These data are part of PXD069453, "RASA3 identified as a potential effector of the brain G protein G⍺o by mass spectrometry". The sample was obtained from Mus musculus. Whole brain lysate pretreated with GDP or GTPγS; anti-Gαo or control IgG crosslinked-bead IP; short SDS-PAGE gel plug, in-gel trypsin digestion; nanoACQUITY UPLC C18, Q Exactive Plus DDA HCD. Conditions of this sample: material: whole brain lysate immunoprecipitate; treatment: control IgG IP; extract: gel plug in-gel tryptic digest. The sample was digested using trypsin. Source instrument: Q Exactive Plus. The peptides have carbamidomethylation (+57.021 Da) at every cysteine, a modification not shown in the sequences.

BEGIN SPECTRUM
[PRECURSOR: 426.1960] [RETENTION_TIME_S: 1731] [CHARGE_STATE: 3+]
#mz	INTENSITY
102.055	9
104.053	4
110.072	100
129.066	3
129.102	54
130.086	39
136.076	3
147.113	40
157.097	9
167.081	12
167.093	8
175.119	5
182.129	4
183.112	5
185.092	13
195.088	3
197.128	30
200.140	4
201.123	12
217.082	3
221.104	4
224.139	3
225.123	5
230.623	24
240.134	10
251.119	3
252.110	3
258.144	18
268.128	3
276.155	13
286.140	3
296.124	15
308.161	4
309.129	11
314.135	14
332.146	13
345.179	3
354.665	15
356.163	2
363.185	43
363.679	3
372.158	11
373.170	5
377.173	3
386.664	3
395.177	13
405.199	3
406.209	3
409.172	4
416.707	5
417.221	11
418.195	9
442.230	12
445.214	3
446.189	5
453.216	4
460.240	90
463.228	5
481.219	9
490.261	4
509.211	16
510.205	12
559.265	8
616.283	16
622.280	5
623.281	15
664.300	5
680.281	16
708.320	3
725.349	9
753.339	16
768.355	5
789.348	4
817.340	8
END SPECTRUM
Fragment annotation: y1 = 147.113, y2 = 276.155, y3 = 363.185, y4 = 460.240, y4^2 = 230.623, y7 = 768.355, y8^2 = 453.216, b2 = 225.123, b3 = 372.158, b4 = 509.211, b6 = 680.281, b7 = 817.340, b7^2 = 409.172, y1-H2O = 129.102, y1-NH3 = 130.086, y2-H2O = 258.144, y3-H2O = 345.179, y4-H2O = 442.230, b3-CH4SO = 308.161, b5-CH4SO = 559.265, b6-CH4SO = 616.283, b7-CH4SO = 753.339, a2 = 197.128, a4 = 481.219, a7 = 789.348, internal PS-CO = 157.097, internal PS-H2O = 167.081, internal GH-CO = 167.093, internal PS = 185.092, internal GH = 195.088, internal SE = 217.082, internal HN = 252.110, internal PSE-H2O = 296.124, internal HNG = 309.129, internal PSE = 314.135, internal HNGH = 446.189, imm. E = 102.055, imm. M = 104.053, imm. H = 110.072
Best hit: (pyro)-QLM(ox)HNGHPSEK (prob. 99%)
Elemental formula: C53H81N17O18S; Monoisotopic mass: 1275.5666 Da; Precursor mass error: -0.4 ppm; Intensity explained: 77%; Bonds covered: 8 of 10; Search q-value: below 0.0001; Protein's organism: Mus musculus